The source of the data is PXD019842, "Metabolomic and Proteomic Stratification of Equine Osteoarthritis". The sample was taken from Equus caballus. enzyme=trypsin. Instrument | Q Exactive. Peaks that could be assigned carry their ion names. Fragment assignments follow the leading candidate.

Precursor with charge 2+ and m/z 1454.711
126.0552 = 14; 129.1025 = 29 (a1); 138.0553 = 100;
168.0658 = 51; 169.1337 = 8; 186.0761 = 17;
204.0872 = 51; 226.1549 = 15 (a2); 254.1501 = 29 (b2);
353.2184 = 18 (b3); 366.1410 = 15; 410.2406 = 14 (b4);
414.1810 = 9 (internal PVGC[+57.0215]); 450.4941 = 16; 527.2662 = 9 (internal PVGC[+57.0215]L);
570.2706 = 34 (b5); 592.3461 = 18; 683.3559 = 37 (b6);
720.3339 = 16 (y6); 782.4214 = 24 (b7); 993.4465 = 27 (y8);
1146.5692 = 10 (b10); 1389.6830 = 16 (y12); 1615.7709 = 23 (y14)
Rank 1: [+57.0215]-VPVGC[+57.0215]LVSNYFPEPVTVSWNC[+57.0215]DALK
How sure: about even
Alternative assignments: n/a
Observed mass: 2907.407 Da